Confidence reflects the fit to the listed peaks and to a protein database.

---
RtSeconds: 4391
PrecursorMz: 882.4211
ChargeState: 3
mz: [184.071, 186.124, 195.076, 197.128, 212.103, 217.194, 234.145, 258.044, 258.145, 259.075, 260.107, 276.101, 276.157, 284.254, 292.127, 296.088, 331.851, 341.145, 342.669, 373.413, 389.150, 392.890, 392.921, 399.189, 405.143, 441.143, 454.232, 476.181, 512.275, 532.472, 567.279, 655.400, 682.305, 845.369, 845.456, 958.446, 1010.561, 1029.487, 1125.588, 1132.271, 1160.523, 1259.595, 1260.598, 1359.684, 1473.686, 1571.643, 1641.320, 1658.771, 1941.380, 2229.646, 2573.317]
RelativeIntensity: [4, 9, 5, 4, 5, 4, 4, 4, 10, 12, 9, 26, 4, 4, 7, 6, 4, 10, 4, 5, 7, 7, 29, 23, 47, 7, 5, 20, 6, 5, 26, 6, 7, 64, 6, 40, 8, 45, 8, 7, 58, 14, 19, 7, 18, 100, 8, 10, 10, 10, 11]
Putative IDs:
  M(ox)QEAPVSDLGKDVVMALYDYQEK [very high, 99%]
PTMs: oxidation on M1; Formula: C115H181N27O40S2; Calculated mass: 2644.2401 Da; Error: +0.5 ppm; Intensity explained: 60%; Cleavages seen: 12 of 22; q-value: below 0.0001; Source protein: Spectrin alpha chain (A0A5K4F8H0); Position in protein: 960-982; Species: Schistosoma mansoni
Labelled peaks: y2 (276.157), y4 (567.279), y5 (682.305), y6 (845.369), y7 (958.446), y8 (1029.487), y9 (1160.523), y10 (1259.595), y12 (1473.686), b2 (276.101), b3 (405.143), b4 (476.181), y2-H2O (258.145), b2-CH4SO (212.103), b2-NH3 (259.075), b3-CH4SO (341.145), int. GK (186.124), int. PV (197.128), int. YQ (292.127), int. PVSD (399.189), y10 isotope (1260.598)

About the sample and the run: Organism(s): Schistosoma mansoni. Conditions of this sample: material: esophageal fragment; time: adult, 45 days after mouse infection. Enzyme used for proteolysis: trypsin.